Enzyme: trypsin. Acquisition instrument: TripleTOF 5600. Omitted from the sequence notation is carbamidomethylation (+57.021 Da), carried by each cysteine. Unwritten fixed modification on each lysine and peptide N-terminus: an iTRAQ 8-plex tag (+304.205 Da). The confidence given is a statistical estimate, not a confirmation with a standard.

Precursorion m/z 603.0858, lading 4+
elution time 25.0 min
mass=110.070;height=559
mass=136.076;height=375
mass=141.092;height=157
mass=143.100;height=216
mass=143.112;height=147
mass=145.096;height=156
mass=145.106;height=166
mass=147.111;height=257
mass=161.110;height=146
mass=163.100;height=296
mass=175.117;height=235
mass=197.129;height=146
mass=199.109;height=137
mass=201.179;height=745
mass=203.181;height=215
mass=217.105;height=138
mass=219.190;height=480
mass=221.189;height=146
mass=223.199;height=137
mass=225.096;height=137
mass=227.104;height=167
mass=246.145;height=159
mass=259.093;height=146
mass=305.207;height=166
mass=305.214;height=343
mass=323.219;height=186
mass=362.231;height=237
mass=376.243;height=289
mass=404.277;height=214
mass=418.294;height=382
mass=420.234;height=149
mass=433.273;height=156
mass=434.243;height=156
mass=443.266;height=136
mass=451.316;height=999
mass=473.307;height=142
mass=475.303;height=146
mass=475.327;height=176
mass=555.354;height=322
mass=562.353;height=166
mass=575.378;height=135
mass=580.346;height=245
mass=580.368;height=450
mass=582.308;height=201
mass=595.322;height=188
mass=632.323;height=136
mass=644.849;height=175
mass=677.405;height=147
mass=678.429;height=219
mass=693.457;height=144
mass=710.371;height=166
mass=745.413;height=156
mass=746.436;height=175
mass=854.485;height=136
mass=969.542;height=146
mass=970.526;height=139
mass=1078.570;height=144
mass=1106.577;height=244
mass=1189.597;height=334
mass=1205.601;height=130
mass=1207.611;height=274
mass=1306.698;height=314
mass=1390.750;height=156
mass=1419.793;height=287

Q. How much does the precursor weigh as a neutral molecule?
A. 2408.314 Da, found by subtracting 1.00728 from the m/z and multiplying the difference by 4.

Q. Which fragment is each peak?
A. 451.32: y1, 580.37: y2, 693.46: y3, 854.49: b5, 1106.58: b7, 1207.61: b8, 1306.70: b9, 1419.79: b10, 562.35: y2-H2O, 1189.60: b8-H2O, 595.32: b8-H2O^2, 644.85: b9-H2O^2, 110.07: H immonium, 136.08: Y immonium, 305.21: whole tag

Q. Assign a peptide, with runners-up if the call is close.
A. TIAYTN[Deamidated]HTVLPEALEK (0.95)

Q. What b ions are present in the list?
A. b5, b7, b8, b9 and b10.